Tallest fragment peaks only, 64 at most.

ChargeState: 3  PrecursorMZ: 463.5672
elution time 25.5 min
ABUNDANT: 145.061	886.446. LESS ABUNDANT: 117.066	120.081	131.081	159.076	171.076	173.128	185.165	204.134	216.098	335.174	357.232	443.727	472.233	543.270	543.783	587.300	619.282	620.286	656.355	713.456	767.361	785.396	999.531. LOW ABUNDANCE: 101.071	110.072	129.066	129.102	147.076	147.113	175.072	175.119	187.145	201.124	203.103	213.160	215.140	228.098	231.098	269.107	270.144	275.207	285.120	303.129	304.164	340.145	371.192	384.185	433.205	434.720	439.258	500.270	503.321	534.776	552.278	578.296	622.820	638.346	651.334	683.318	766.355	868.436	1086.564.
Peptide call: SGASSLTELAHMGK
Posterior probability: 0.99
Modified residues: none; Share of listed intensity explained: 69%; Backbone bonds with an ion: 13 of 13; Observed mass: 1387.680 Da; Order not shown by the fragments: none
Labelled peaks:
886.446 y8
145.061 b2
785.396 y7
656.355 y6
543.270 y5
117.066 a2
472.233 y4
216.098 b3
131.081 internal-AS-CO
335.174 y3
443.727 y8++
173.128 internal-SL-CO
159.076 internal-AS
587.300 y11++
204.134 y2
543.783 y10++
999.531 y9
129.102 y1-H2O
534.776 y10-H2O++
500.270 y9++
110.072 imm. H
129.066 internal-GA
285.120 b4-H2O
622.820 y12++
147.113 y1
101.071 internal-GA-CO
201.124 internal-SL
578.296 y11-H2O++
1086.564 y10
868.436 y8-H2O
175.072 internal-SS
187.145 internal-LT-CO
303.129 b4
269.107 internal-HM
215.140 internal-LT
147.076 internal-SS-CO
651.334 y13++
434.720 y8-H2O++
340.145 internal-AHM
203.103 internal-TE-CO
231.098 internal-TE

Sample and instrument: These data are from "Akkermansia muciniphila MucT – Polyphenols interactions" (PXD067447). Species sampled: Akkermansia muciniphila ATCC BAA-835. Enzyme: trypsin. Fragment spectra were generated by HCD and measured on Orbitrap Exploris 480.